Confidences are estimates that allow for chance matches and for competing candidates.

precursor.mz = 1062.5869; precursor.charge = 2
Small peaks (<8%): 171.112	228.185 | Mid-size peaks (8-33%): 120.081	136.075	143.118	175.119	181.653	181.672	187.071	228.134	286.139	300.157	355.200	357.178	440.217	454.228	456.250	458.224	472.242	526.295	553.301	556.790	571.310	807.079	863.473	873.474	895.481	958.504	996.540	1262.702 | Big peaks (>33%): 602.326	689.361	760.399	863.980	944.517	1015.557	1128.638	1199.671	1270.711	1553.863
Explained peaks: 175.119 -> y1, 602.326 -> y6, 689.361 -> y7, 760.399 -> y8, 873.474 -> y9, 944.517 -> y10, 1015.557 -> y11, 1128.638 -> y12, 1199.671 -> y13, 1270.711 -> y14, 1553.863 -> y17, 171.112 -> b2, 228.134 -> b3, 357.178 -> b4, 571.310 -> b6, 996.540 -> b11, 553.301 -> b6-H2O, 143.118 -> a2, 187.071 -> int. GE, 286.139 -> int. VGE, 300.157 -> int. GEL, 355.200 -> int. PSVA
Proposed sequence: AVGELTPSVAALAALASPGSVSR
Certainty: highly likely
Competing matches: AVGETLPSVAALAALASPGSVSR (less likely)
These differ by one swap of neighbours.
Precursor error: +0.3 ppm; Matched intensity: 72%; Cleavages seen: 14 of 22; Order not shown by the fragments: A1-V2, L5-T6, P7-V9, P18-S22

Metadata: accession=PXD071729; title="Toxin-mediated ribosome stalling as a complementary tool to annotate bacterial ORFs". Sample from Mycobacterium tuberculosis H37Rv. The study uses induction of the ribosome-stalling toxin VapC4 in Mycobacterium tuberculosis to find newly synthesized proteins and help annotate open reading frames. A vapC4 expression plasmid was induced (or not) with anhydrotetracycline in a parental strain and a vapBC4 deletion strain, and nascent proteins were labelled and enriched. Proteins were proteolysed with trypsin. Instrument: Orbitrap Eclipse.